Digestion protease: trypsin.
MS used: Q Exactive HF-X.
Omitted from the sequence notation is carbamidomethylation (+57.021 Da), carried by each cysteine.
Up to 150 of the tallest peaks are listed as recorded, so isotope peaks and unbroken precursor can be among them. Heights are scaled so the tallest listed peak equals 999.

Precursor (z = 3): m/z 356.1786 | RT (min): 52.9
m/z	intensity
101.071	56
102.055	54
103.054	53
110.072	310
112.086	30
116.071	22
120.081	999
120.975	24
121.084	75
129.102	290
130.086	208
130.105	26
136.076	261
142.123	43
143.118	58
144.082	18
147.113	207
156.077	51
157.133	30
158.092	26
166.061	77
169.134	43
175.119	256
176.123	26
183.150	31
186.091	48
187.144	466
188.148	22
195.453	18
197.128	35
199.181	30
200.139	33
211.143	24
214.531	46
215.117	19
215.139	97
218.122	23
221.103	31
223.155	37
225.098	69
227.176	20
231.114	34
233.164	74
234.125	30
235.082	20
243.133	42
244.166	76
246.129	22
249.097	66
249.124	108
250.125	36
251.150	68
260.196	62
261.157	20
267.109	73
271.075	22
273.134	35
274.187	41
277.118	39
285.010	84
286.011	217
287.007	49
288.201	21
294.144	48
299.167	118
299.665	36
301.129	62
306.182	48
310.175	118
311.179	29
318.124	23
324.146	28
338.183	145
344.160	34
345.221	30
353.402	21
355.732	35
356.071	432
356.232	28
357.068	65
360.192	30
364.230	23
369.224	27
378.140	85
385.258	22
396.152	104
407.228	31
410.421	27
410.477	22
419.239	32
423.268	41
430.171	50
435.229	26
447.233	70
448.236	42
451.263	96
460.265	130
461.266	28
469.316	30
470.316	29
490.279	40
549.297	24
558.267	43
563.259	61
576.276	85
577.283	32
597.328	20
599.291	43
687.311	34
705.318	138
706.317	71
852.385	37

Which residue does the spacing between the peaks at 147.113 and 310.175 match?
The residue matching the gap of 163.062 is tyrosine (Y), residue mass 163.063.

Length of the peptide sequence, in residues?
8 amino acid residues.

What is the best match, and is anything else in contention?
{"TLFEEHYK": "99%"}

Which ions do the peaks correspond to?
147.113 = y1, 310.175 = y2, 447.233 = y3, 576.276 = y4, 705.318 = y5, 852.385 = y6, 215.139 = b2, 129.102 = y1-H2O, 130.086 = y1-NH3, 558.267 = y4-H2O, 687.311 = y5-H2O, 344.160 = y5-H2O(2+), 197.128 = b2-H2O, 187.144 = a2, 233.164 = int(LF-CO), 249.097 = int(EH-H2O), 249.124 = int(FE-CO), 261.157 = int(LF), 267.109 = int(EH), 273.134 = int(HY-CO), 277.118 = int(FE), 301.129 = int(HY), 378.140 = int(EEH-H2O), 396.152 = int(EEH), 430.171 = int(EHY), 102.055 = imm(E), 110.072 = imm(H), 120.081 = imm(F), 136.076 = imm(Y), 121.084 = imm(F) iso1, 130.105 = y1-H2O iso1, 188.148 = a2 iso1, 250.125 = int(FE-CO) iso1, 311.179 = y2 iso1, 448.236 = y3 iso1, 577.283 = y4 iso1, 706.317 = y5 iso1

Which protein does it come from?
Glutathione S-transferase (DPMN_004069, A0A9D4RVK1, Dreissena polymorpha), residues 183 to 190.

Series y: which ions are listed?
y1, y2, y3, y4, y5 and y6.

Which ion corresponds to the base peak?
m/z 120.081: imm(F), the immonium ion of phenylalanine.

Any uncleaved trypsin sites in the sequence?
Count: 0.